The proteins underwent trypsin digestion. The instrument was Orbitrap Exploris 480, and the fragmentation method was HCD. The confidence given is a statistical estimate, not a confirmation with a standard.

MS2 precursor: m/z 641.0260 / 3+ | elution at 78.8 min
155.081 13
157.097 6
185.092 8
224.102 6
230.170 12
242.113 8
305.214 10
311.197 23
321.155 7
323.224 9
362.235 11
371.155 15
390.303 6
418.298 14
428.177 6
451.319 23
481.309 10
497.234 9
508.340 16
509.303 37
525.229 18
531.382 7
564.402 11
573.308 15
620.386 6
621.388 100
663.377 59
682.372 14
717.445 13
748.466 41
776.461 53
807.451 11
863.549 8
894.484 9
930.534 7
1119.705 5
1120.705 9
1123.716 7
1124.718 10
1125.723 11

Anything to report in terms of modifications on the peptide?
Yes. Reportable: a TMTpro tag on the N-terminus, oxidation on P12 and a TMTpro tag on K14.

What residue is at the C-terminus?
Lysine (K).

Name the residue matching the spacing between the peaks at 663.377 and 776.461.
The distance between the peaks is 113.084, which fits the residue mass of leucine or isoleucine (L/I), 113.084.

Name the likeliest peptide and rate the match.
(+304.21)-GFPGLPGPSGEP(+15.99)GK(+304.21)
ID confidence: fairly confident, 90%
Other possibilities: none

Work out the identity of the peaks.
155.081 PG internal, 157.097 PS-CO internal, 185.092 PS internal, 224.102 GPS-H2O internal, 242.113 GPS internal, 305.214 cleaved tag, 311.197 y3 2+, 362.235 b1, 371.155 PSGE internal, 451.319 y1, 481.309 a2, 508.340 y2, 509.303 b2, 525.229 PGPSGE internal, 573.308 y9 2+, 621.388 y3, 663.377 b4, 748.466 a5, 776.461 b5, 807.451 y5, 894.484 y6, 930.534 b7

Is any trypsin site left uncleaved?
The peptide contains none.

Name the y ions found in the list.
y1, y2, y3, y5, y6 and y9.

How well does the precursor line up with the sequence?
By calculation the m/z is 641.0273, which means an error of -2.1 ppm.